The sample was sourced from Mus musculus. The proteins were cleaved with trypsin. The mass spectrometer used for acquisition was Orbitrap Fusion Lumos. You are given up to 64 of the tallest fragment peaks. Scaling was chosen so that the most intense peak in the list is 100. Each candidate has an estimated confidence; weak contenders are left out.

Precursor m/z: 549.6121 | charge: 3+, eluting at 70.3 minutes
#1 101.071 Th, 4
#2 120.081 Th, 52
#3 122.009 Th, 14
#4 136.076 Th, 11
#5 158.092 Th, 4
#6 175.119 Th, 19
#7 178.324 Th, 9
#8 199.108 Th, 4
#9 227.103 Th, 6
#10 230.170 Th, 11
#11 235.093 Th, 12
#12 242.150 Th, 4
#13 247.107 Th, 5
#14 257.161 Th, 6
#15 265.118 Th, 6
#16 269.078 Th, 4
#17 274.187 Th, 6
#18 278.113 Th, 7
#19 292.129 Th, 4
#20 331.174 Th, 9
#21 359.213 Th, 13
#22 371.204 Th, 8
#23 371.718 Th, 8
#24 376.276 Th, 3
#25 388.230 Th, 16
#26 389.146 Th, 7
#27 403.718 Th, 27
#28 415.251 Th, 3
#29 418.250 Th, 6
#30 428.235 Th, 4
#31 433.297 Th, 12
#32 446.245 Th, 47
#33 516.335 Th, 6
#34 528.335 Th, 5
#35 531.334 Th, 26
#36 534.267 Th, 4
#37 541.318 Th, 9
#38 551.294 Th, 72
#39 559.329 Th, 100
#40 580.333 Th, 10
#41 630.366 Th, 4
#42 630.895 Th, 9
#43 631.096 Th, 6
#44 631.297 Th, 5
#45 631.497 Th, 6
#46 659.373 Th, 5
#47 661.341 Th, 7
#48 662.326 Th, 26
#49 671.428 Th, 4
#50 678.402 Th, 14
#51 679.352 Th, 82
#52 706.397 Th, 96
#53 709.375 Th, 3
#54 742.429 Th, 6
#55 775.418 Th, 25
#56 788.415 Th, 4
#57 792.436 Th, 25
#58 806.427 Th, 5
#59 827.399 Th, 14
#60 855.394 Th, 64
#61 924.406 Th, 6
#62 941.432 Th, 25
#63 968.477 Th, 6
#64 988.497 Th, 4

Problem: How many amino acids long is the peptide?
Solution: The peptide is 11 residues long.

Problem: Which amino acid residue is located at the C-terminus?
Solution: R (arginine).

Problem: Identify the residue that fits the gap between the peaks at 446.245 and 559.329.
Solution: gap=113.084; residue=leucine or isoleucine (L/I); residue mass=113.084

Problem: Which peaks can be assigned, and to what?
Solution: immonium Q (101.071), immonium F (120.081), immonium Y (136.076), y1-17 (158.092), y1 (175.119), intact tag (230.170), int(IQ) (242.150), y2-17 (257.161), y2 (274.187), int(YN) (278.113), int(QY) (292.129), b1 (359.213), y3-17 (371.204), y3 (388.230), a2 (418.250), b2-18 (428.235), b2 (446.245), a3 (531.334), y4-17 (534.267), b3-18 (541.318), y4 (551.294), b3 (559.329), y5-17 (662.326), a4 (678.402), y5 (679.352), b4 (706.397), y6 (792.436), a5 (827.399), b5 (855.394), y7-17 (924.406), y7 (941.432), b6 (968.477)

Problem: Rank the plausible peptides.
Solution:
* (tmt)-ESIFC(mmts)IQYNVR (firm)

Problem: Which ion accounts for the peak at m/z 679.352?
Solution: The ion y5 gives the peak at m/z 679.352; it corresponds to the last 5 residues (QYNVR), charge 1+.

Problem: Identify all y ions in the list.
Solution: y1, y2, y3, y4, y5, y6 and y7.

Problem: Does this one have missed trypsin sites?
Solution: It has none.